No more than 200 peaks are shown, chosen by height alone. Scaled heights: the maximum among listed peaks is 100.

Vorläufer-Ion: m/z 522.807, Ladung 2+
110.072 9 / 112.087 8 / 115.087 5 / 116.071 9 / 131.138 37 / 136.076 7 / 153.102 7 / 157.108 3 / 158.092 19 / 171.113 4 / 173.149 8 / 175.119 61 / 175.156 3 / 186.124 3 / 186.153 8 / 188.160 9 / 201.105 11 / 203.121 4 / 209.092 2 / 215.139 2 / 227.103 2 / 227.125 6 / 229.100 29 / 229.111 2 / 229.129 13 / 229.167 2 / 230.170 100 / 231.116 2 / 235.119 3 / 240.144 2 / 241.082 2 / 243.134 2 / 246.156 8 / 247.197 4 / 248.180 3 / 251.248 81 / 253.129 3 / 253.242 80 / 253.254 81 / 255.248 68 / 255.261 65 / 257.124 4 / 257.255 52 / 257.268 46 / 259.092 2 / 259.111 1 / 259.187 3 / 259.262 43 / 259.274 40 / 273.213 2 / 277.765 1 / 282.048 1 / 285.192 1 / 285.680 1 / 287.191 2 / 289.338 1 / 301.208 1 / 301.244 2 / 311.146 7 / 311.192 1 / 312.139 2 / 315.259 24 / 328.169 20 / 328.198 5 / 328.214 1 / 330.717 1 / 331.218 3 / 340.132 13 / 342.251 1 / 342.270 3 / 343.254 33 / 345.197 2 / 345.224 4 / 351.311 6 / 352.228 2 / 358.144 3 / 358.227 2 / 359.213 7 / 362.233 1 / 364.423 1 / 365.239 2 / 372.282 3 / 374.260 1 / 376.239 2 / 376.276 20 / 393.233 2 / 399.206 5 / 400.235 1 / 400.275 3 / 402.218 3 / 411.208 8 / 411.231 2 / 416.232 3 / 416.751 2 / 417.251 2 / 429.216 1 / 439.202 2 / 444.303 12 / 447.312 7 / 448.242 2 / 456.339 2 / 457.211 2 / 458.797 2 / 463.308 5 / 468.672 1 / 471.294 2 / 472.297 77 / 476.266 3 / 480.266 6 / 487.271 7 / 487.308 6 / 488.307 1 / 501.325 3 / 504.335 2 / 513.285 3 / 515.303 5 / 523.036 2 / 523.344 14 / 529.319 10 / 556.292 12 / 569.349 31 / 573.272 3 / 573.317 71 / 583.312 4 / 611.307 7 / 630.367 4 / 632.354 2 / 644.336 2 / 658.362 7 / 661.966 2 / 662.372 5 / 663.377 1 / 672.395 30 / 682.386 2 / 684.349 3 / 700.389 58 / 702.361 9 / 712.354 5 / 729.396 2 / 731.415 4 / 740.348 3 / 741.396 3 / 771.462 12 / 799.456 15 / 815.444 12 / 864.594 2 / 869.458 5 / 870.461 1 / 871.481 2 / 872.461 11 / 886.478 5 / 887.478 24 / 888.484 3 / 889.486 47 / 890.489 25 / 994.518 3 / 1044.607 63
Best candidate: (tmt)-LEPMVAR
Confidence: very strong
Chemical formula: C43[13C]4H82N11[15N]O12S
Bond coverage: 6 of 6
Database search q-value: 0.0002
Species: Pisum sativum
Precursor neutral mass: 1043.599 Da
Peak annotations: [(175.12, "y(1)"), (246.16, "y(2)"), (345.22, "y(3)"), (476.27, "y(4)"), (573.32, "y(5)"), (702.36, "y(6)"), (343.25, "b(1)"), (472.30, "b(2)"), (569.35, "b(3)"), (700.39, "b(4)"), (799.46, "b(5)"), (157.11, "y(1)-H2O"), (158.09, "y(1)-NH3"), (229.13, "y(2)-NH3"), (328.20, "y(3)-NH3"), (556.29, "y(5)-NH3"), (684.35, "y(6)-H2O"), (682.39, "b(4)-H2O"), (315.26, "a(1)"), (444.30, "a(2)"), (672.40, "a(4)"), (771.46, "a(5)"), (1044.61, "p"), (328.17, "int. PMV"), (340.13, "int. EPM-H2O"), (358.14, "int. EPM"), (399.21, "int. PMVA"), (457.21, "int. EPMV"), (112.09, "imm. R-NH3"), (230.17, "cleaved tag"), (131.14, "reporter ion")]

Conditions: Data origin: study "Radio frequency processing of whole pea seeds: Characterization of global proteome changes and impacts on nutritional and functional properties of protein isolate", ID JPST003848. Origin (species): Lathyrus oleraceus subsp. oleraceus. The digestion used trypsin. The measurements were made on Q Exactive.